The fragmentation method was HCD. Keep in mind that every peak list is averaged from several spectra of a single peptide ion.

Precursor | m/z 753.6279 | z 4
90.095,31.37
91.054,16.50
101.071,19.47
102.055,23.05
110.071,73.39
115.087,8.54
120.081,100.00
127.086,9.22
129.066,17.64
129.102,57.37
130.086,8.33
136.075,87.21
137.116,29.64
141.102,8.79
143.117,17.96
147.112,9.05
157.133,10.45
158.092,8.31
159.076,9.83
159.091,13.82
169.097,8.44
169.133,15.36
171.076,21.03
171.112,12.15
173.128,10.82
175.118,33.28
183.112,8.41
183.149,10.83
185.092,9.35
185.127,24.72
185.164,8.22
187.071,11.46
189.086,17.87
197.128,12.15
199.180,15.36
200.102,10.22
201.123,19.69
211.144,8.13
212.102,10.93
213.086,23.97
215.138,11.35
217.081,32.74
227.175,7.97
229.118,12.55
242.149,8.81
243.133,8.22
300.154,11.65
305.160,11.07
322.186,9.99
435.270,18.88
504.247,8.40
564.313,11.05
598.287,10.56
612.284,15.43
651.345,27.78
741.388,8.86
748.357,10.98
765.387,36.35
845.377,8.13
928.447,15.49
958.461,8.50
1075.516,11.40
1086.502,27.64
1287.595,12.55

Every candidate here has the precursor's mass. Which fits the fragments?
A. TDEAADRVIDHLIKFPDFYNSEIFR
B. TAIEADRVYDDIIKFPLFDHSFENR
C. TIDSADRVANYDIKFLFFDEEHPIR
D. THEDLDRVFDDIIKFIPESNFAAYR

Pick A, TDEAADRVIDHLIKFPDFYNSEIFR.

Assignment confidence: 0.99
Peak identities:
ion	m/z
immonium E	102.055
immonium H	110.071
immonium F	120.081
immonium Y	136.075
y1-NH3	158.092
internal-AD-CO	159.076
y1	175.118
internal-PD-CO	185.092
internal-AD	187.071
a2	189.086
internal-LI-CO	199.180
internal-ID-CO	201.123
internal-PD	213.086
internal-EI-CO	215.138
b2	217.081
internal-LI	227.175
internal-ID	229.118
internal-EI	243.133
y2-NH3	305.160
y2	322.186
y3	435.270
y4	564.313
b11^2	612.284
y5	651.345
y6-NH3	748.357
y6	765.387
y7	928.447
y8	1075.516
b10	1086.502
y10	1287.595